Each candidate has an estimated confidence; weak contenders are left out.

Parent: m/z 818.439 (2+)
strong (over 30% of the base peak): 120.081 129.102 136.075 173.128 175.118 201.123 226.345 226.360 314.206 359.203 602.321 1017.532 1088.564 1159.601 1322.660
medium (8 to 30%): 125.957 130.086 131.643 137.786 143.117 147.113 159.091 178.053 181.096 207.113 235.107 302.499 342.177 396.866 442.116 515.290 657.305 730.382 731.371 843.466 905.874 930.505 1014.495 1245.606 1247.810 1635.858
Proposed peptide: SLIYAASSLQSGVPSR [confident, 99%]
Mods: none; Precursor neutral mass: 1634.863 Da; Order not shown by the fragments: S1-L2, G12-V13, P14-S15
Labelled peaks: 136.075 is imm(Y) | 173.128 is a2 | 175.118 is y1 | 201.123 is b2 | 207.113 is internal YA-CO | 235.107 is internal YA | 314.206 is b3 | 342.177 is y3-NH3 | 359.203 is y3 | 515.290 is y5 | 602.321 is y6 | 730.382 is y7 | 843.466 is y8 | 930.505 is y9 | 1017.532 is y10 | 1088.564 is y11 | 1159.601 is y12 | 1322.660 is y13 | 1635.858 is precursor

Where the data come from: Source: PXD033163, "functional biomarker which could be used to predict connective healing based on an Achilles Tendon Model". Organism(s): Homo sapiens. Conditions of this sample: material: Achilles tendon biopsy; clinical group: acute Achilles tendon rupture; method: C18 nanoLC, Q Exactive HF, data-dependent HCD. The protein sample was treated with trypsin for digestion. How were the ions fragmented? By HCD.